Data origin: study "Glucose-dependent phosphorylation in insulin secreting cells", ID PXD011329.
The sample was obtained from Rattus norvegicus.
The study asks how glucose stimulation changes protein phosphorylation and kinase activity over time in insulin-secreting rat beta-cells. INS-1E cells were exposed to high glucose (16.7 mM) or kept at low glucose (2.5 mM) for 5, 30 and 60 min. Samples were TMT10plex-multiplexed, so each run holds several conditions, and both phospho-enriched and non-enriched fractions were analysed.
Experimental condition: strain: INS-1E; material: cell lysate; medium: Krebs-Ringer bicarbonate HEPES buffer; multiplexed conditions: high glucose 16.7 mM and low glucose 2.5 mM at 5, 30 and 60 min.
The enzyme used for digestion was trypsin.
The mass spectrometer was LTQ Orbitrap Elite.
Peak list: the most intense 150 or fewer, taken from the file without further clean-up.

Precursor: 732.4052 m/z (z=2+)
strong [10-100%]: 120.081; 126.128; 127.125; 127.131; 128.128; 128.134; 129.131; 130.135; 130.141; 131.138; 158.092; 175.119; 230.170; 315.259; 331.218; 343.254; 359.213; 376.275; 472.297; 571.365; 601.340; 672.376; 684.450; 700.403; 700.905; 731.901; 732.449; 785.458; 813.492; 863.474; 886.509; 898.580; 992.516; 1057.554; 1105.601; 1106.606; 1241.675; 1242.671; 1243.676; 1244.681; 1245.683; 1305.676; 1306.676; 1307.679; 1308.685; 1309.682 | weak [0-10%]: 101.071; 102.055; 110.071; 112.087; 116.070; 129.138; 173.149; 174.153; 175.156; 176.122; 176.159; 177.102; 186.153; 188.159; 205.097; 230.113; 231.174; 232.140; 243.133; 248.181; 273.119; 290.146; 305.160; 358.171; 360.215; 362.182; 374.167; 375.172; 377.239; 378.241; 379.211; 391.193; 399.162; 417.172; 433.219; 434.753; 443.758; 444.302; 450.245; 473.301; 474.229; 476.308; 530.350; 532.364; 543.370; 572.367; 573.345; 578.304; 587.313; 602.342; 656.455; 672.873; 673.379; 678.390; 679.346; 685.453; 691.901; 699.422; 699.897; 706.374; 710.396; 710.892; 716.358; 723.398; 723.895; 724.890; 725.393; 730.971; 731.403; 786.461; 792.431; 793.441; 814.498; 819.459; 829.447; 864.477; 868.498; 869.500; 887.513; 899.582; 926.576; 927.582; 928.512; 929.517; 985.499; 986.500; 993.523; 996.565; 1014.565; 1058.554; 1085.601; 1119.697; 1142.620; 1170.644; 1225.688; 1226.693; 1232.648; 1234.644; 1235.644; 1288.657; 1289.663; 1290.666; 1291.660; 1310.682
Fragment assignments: [(175.119, "y1"), (379.211, "y3"), (450.245, "y4"), (578.304, "y5"), (679.346, "y6"), (792.431, "y7"), (863.474, "y8"), (992.516, "y9"), (1105.601, "y10"), (359.213, "b1"), (472.297, "b2"), (601.340, "b3"), (672.376, "b4"), (785.458, "b5"), (886.509, "b6"), (1014.565, "b7"), (1085.601, "b8"), (1142.620, "b9"), (158.092, "y1-NH3"), (305.160, "y2-NH3"), (362.182, "y3-NH3"), (433.219, "y4-NH3"), (868.498, "b6-H2O"), (331.218, "a1"), (444.302, "a2"), (573.345, "a3"), (723.398, "parent-H2O++"), (358.171, "internal TQAG"), (101.071, "Q immonium"), (102.055, "E immonium"), (112.087, "R-NH3 immonium"), (120.081, "F immonium"), (230.170, "whole tag"), (126.128, "reporter"), (127.125, "reporter"), (127.131, "reporter"), (128.128, "reporter"), (128.134, "reporter"), (129.131, "reporter"), (129.138, "reporter"), (130.135, "reporter"), (130.141, "reporter"), (131.138, "reporter"), (176.122, "y1 M+1"), (231.174, "whole tag M+1"), (360.215, "b1 M+1"), (473.301, "b2 M+1"), (602.342, "b3 M+1"), (673.379, "b4 M+1"), (723.895, "parent-H2O++ M+1"), (786.461, "b5 M+1"), (793.441, "y7 M+1"), (864.477, "y8 M+1"), (869.500, "b6-H2O M+1"), (887.513, "b6 M+1"), (993.523, "y9 M+1"), (1106.606, "y10 M+1")]
Proposed peptide: (tmt)-EIEAITQAGFR
Assignment confidence: 99%
Modifications: a TMT 6/10/11-plex tag on the N-terminus | Elemental formula: C62[13C]4H107N16[15N]O20 | Calculated monoisotopic mass: 1462.7983 Da | Mass error: -1.7 ppm | Cleavages seen: 10 of 10 | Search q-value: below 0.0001 | Protein match: Beta-hexosaminidase subunit alpha (Hexa, Q641X3) | Position in protein: 402-412 | Taxon: Rattus norvegicus | Neutral mass: 1462.796 Da | Residues the ladder does not order: none